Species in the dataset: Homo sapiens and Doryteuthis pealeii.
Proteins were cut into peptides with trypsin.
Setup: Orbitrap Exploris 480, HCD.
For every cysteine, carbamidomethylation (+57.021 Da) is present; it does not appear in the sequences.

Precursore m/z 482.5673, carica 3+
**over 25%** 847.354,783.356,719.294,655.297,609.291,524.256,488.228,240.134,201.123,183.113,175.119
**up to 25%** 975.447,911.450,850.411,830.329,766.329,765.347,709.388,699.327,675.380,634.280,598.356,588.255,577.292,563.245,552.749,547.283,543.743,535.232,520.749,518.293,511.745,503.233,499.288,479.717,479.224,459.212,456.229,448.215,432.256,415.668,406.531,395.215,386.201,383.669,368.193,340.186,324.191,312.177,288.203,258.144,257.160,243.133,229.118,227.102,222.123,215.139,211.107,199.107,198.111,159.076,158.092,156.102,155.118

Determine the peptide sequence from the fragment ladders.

The precursor at m/z 482.5673, charge 3+, has a neutral mass of 1444.680 Da.

Series: y; read from: C-terminus; start: water plus a proton (19.018):
y1 175.119: +156.101 = R
y2 312.177: +137.058 = H
y3 459.212: +147.035 = M(+15.99)
y4 588.255: +129.043 = E
y5 719.294: +131.039 = M
y6 847.354: +128.060 = Q
y7 975.447: +128.093 = K
Gap between the last y ion and the whole peptide (MH+): 470.24 = residues not identified by this step

Reading, N- to C-terminus: {470.24}KQMEM[Oxidation]HR (unresolved stretches are given as masses).

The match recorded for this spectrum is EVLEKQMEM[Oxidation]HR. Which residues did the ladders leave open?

470.24: EVLE, 470.238 by calculation
Calculated mass 1444.680 Da; observed 1444.680 Da.

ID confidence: secure
Fragment assignments: 175.12 y1 +R | 312.18 y2 +H | 459.21 y3 +M[Oxidation] | 588.26 y4 +E | 719.29 y5 +M | 847.35 y6 +Q | 975.45 y7 +K | 488.23 y7++ | 552.75 y8++ +E | 609.29 y9++ +L | 406.53 y9+++ | 229.12 b2 +EV | 158.09 y1-NH3 | 395.22 y3-CH4SO | 524.26 y4-CH4SO | 655.30 y5-CH4SO | 783.36 y6-CH4SO | 830.33 y6-NH3 | 415.67 y6-NH3++ | 911.45 y7-CH4SO | 456.23 y7-CH4SO++ | 479.22 y7-H2O++ | 479.72 y7-NH3++ | 520.75 y8-CH4SO++ | 543.74 y8-H2O++ | 577.29 y9-CH4SO++ | 211.11 b2-H2O | 324.19 b3-H2O | 709.39 b6-H2O | 201.12 a2 | 215.14 int(LE-CO) | 240.13 int(EK-H2O) | 243.13 int(LE) | 257.16 int(KQ) | 258.14 int(EK) | 368.19 int(EKQ-H2O) | 386.20 int(EKQ) | 499.29 int(LEKQ)